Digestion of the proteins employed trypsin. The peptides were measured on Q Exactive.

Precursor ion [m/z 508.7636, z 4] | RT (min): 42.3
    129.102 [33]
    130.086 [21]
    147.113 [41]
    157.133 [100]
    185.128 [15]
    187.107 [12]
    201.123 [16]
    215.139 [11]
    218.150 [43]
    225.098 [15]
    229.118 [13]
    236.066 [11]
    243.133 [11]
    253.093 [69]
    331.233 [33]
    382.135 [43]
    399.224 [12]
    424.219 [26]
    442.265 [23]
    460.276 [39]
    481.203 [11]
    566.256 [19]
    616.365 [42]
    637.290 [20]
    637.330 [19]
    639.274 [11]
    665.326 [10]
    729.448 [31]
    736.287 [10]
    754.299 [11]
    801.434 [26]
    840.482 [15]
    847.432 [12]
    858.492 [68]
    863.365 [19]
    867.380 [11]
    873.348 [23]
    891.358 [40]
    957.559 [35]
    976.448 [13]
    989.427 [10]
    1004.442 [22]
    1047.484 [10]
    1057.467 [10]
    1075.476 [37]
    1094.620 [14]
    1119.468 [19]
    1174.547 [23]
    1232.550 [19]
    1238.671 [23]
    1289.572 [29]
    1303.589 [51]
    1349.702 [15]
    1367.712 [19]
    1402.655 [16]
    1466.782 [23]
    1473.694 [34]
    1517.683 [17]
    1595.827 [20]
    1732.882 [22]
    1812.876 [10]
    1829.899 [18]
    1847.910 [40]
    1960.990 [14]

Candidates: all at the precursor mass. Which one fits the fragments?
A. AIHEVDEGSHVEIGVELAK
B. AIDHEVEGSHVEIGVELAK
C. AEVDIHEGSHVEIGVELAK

B.

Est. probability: 0.99
Assigned peaks: {"y1": 147.11, "y2": 218.15, "y3": 331.23, "y4": 460.28, "y6": 616.37, "y7": 729.45, "y8": 858.49, "y9": 957.56, "y10": 1094.62, "y12": 1238.67, "y13": 1367.71, "y14": 1466.78, "y15": 1595.83, "y16": 1732.88, "y17": 1847.91, "y18": 1960.99, "b2": 185.13, "b5": 566.26, "b6": 665.33, "b10": 1075.48, "b11": 1174.55, "b12": 1303.59, "b14": 1473.69, "y1-H2O": 129.10, "y1-NH3": 130.09, "y2-NH3": 201.12, "y4-H2O": 442.27, "y8-H2O": 840.48, "y13-H2O": 1349.70, "y17-H2O": 1829.90, "b10-H2O": 1057.47, "a2": 157.13, "a6": 637.33, "a10": 1047.48, "internal EI-CO": 215.14, "internal SH": 225.10, "internal ID": 229.12, "internal EI": 243.13, "internal DH": 253.09, "internal DHE": 382.14, "internal VEIG": 399.22, "internal DHEV": 481.20}